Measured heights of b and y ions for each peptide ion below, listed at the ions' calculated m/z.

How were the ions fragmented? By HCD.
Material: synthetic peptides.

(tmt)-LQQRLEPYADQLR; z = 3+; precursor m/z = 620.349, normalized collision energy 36
	175.1190[6816] y1
	288.2030[454] y2
	343.2543[3181] b1
	378.2399[3181] b4 2+
	416.2616[10000] y3
	431.7245[1364] y7 2+
	434.7820[909] b5 2+
	471.3128[3181] b2
	499.3032[9092] b6 2+
	531.2885[454] y4
	547.8296[1364] b7 2+
	599.3714[1364] b3
	602.3256[2273] y5
	629.3613[2727] b8 2+
	664.8798[1364] b9 2+
	722.3933[10000] b10 2+
	758.8970[909] y12 2+
	765.3890[1364] y6
	786.4226[2727] b11 2+
	842.9647[909] b12 2+
	862.4418[7729] y7
	991.4843[909] y8
	1104.5684[909] y9

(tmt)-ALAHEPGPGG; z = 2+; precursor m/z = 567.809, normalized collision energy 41
	230.1135[6602] y3
	287.1350[3101] y4
	301.2073[1899] b1
	376.2186[1400] b5 2+
	384.1878[2900] y5
	414.2914[3701] b2
	424.7450[800] b6 2+
	453.2558[400] b7 2+
	485.3285[10000] b3
	501.7821[100] b8 2+
	530.2928[100] b9 2+
	622.3874[3999] b4
	751.4300[2400] b5
	848.4828[100] b6
	905.5042[200] b7

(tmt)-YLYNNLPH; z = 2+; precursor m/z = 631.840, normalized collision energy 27
	156.0768[1200] y1
	253.1295[10000] y2
	366.2136[400] y3
	393.2336[400] b1
	506.3176[400] b2
	669.3809[600] b3
	783.4238[800] b4
	870.4468[300] y7
	897.4668[3799] b5
	1010.5508[5801] b6

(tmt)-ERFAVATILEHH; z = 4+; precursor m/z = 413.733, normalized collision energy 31
	156.0768[6602] y1
	268.1348[700] y4 2+
	293.1357[1300] y2
	324.6768[100] y5 2+
	331.6948[200] b3 2+
	367.2133[900] b4 2+
	416.7476[2600] b5 2+
	422.1783[1801] y3
	452.2661[5801] b6 2+
	502.7899[10000] b7 2+
	535.2623[3501] y4
	559.3320[1899] b8 2+
	648.3464[400] y5
	662.3823[200] b3
	832.4879[300] b5
	903.5250[400] b6
	1004.5726[700] b7

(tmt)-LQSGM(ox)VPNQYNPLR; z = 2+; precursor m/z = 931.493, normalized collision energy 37
	175.1190[4666] y1
	343.2543[10000] b1
	385.2558[3667] y3
	471.3128[6333] b2
	499.2987[1666] y4
	558.3448[2666] b3
	615.3663[3333] b4
	662.3621[1000] y5
	762.4017[2000] b5
	790.4206[1000] y6
	861.4702[2333] b6
	904.4636[667] y7
	1001.5163[8335] y8
	1100.5847[2333] y9

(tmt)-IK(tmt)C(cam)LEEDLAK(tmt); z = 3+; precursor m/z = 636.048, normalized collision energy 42
	343.2543[3701] b1
	350.7597[2100] b2 2+
	376.2757[7998] y1
	430.7751[4099] b3 2+
	447.3128[6499] y2
	487.3171[2100] b4 2+
	551.8384[3601] b5 2+
	560.3969[5801] y3
	616.3597[1300] b6 2+
	673.8732[10000] b7 2+
	675.4238[2200] y4
	700.5121[500] b2
	730.4152[1000] b8 2+
	765.9337[600] b9 2+
	782.4445[1200] y9 2+
	804.4664[1600] y5
	860.5428[300] b3
	933.5090[1100] y6
	973.6269[200] b4
	1046.5931[500] y7
	1102.6694[400] b5
	1206.6238[500] y8
	1231.7120[200] b6
	1346.7390[800] b7

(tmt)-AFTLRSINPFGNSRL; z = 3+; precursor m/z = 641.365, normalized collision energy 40
	132.1019[900] y1
	288.2030[700] y2
	301.2073[4700] b1
	375.2350[900] y3
	395.7140[900] y7 2+
	409.7579[3899] b5 2+
	448.2757[3799] b2
	453.2740[2100] b6 2+
	489.2780[700] y4
	509.8160[1700] b7 2+
	546.2994[3899] y5
	549.3234[7900] b3
	566.8375[10000] b8 2+
	615.3638[1600] b9 2+
	630.8440[700] y11 2+
	662.4075[3501] b4
	688.8980[1300] b10 2+
	693.3679[2700] y6
	717.4088[2100] b11 2+
	774.4302[2100] b12 2+
	790.4206[9102] y7
	811.4441[500] y14 2+
	817.9462[2000] b13 2+
	904.4636[3799] y8
	1017.5476[900] y9
	1104.5796[1801] y10

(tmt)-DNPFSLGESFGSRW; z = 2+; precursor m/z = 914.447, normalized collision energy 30
	205.0972[500] y1
	345.1971[10000] b1
	361.1983[400] y2
	448.2303[300] y3
	459.2401[9399] b2
	505.2518[900] y4
	556.2928[900] b3
	652.3202[600] y5
	685.3304[200] y12 2+
	703.3613[2300] b4
	739.3522[4199] y6
	790.3933[2400] b5
	812.4019[5601] b13 2+
	868.3948[500] y7
	903.4774[2600] b6
	925.4163[2900] y8
	960.4988[1000] b7
	1038.5004[1100] y9
	1089.5414[2700] b8
	1125.5323[1600] y10
	1176.5735[800] b9
	1272.6007[500] y11
	1323.6418[300] b10
	1369.6536[3701] y12
	1380.6633[300] b11
	1467.6953[300] b12
	1483.6964[3000] y13

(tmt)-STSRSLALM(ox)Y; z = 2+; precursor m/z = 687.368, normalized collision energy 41
	182.0812[5405] y1
	317.2022[4866] b1
	329.1166[1351] y2
	374.7112[3513] b5 2+
	418.2499[2974] b2
	431.2532[4324] b6 2+
	466.7718[10000] b7 2+
	505.2820[3784] b3
	523.3138[8921] b8 2+
	661.3831[1081] b4
	748.4151[1351] b5
	861.4991[3242] b6
	932.5363[5674] b7
	1045.6204[1621] b8